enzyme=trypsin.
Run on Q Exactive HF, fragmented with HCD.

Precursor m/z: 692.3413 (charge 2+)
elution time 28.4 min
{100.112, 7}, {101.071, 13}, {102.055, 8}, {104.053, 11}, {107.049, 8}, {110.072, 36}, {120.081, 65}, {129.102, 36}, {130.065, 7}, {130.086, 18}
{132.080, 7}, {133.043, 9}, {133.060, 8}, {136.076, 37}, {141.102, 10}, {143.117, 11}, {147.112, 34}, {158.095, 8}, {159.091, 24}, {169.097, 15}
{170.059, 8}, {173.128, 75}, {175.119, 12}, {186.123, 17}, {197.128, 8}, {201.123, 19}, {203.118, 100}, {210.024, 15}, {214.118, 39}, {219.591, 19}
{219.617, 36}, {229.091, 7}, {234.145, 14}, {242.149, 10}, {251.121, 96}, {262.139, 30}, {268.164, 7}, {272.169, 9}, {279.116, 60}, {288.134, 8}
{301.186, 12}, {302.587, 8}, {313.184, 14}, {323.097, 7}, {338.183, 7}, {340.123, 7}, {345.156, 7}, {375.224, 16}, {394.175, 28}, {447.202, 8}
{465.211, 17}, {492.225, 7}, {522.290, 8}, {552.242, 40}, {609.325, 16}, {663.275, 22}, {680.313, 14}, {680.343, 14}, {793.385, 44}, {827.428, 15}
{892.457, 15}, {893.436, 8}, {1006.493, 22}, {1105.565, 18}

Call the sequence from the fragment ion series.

Precursor neutral mass is 1382.668 Da (m/z 692.3413, charge state 2+).

y ions read from the C-terminal end; the starting point is water plus a proton (19.018):
y1 147.112: +128.094 = K
y2 234.145: +87.033 = S
y3 394.175: +160.030 = C(+57.02)
y4 465.211: +71.036 = A
y5 552.242: +87.031 = S
y7 793.385: +241.143 = perhaps L/I + Q (order unknown)
y8 892.457: +99.072 = V
y9 1006.493: +114.036 = N
y10 1105.565: +99.072 = V
End of the y ladder to MH+: 278.11 = perhaps F + M (order unknown)

b fragments, read from the N-terminus, starting with one proton (1.007):
b2 279.116: +278.109 = perhaps D + Y, or F + M (order unknown)
b4 492.225: +213.109 = perhaps G + R, or N + V (order unknown)

Combined: {278.109}VNV{241.143}SAC[Carbamidomethyl]SK. These steps give only the mass of each gap.

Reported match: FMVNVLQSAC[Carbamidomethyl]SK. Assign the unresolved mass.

The gap of 278.109 is FM, calculated 278.109.
The gap of 241.143 is LQ, calculated 241.143.
The peptide's calculated mass is 1382.669 Da.

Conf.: 99%
Fragment matches:
147.112: y1
234.145: y2
394.175: y3
465.211: y4
552.242: y5
793.385: y7
892.457: y8
1006.493: y9
1105.565: y10
279.116: b2
492.225: b4
129.102: y1-H2O
130.086: y1-NH3
447.202: y4-H2O
663.275: y6-NH3
251.121: a2
313.184: internal VNV
345.156: internal MVN
101.071: Q immonium
104.053: M immonium
120.081: F immonium
133.043: C(cam) immonium